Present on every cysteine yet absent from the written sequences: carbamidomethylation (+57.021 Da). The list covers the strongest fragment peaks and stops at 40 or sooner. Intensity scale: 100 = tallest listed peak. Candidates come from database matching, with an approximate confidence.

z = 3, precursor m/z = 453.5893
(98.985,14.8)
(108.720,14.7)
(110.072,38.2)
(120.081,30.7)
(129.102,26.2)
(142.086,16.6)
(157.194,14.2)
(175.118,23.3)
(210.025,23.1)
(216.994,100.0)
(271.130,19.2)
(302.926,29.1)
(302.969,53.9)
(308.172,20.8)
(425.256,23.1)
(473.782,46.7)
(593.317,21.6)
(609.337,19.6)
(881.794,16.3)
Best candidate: [Acetyl]-VEAAPPGPGPLRR (0.90)
Modified residues: acetylation on the N-terminus
Formula: C60H99N19O17
Mass error: -0.4 ppm
Matched intensity: 27%
Bond coverage: 5 of 12
Source protein: Calmodulin-regulated spectrin-associated protein 3 (CAMSAP3, Q9P1Y5)
Residues: 2-14
Organism: Homo sapiens
Observed mass: 1357.746 Da
Order not shown by the fragments: P6-R12
Matched peaks: 142.086 -> b_1 | 175.118 -> y_1 | 271.130 -> b_2 | 425.256 -> y_8++ | 473.782 -> y_9++ | 609.337 -> y_12++

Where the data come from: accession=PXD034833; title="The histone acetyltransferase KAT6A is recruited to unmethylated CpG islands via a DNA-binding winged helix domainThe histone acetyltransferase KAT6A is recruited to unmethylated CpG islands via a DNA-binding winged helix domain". Sample from Homo sapiens. The sample: strain: HEK293; material: cells; extract: FLAG immunoprecipitation. The peptides come from proteins digested with trypsin. Precursors were fragmented using HCD; instrument: Q Exactive HF.